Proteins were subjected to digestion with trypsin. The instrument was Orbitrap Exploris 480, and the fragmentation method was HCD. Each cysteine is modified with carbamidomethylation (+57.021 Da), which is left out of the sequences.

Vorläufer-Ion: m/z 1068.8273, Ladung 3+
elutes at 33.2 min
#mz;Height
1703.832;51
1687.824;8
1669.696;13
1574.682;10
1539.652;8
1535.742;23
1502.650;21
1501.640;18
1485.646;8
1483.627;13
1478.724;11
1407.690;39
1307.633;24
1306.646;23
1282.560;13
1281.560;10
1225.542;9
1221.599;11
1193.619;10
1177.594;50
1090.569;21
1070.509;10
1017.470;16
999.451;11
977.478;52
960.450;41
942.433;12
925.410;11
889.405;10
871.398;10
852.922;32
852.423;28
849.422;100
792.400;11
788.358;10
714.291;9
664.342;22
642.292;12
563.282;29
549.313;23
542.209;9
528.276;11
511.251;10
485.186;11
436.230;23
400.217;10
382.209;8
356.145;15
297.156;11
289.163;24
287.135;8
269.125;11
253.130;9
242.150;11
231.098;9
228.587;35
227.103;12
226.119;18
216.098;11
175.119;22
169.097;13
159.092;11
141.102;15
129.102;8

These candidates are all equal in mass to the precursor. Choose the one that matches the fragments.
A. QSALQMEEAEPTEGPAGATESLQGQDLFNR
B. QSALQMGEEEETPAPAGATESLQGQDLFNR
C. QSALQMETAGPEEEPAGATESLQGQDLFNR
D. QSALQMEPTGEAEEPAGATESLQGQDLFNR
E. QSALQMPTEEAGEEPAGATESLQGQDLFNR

Select C (QSALQMETAGPEEEPAGATESLQGQDLFNR). Matches (b and y ions) = 22 for A, 21 for B, 25 for C, 22 for D and 21 for E.

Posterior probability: 0.99
Peak annotations: 175.119 y1, 289.163 y2, 436.230 y3, 549.313 y4, 664.342 y5, 792.400 y6, 849.422 y7, 977.478 y8, 1090.569 y9, 1177.594 y10, 1306.646 y11, 1407.690 y12, 1478.724 y13, 1535.742 y14, 1703.832 y16, 852.423 y16^2+, 216.098 b2, 287.135 b3, 400.217 b4, 528.276 b5, 788.358 b7, 889.405 b8, 960.450 b9, 1017.470 b10, 1501.640 b14, 269.125 b3-H2O, 382.209 b4-H2O, 511.251 b5-NH3, 642.292 b6-NH3, 871.398 b8-H2O, 942.433 b9-H2O, 999.451 b10-H2O, 1225.542 b12-H2O, 1483.627 b14-H2O, 141.102 int PA-CO, 169.097 int PA, 226.119 int AGP, 227.103 int PE, 231.098 int ET, 242.150 int LQ, 297.156 int PAGA, 356.145 int PEE, 485.186 int PEEE, 852.922 y16^2+ isotope, 1502.650 b14 isotope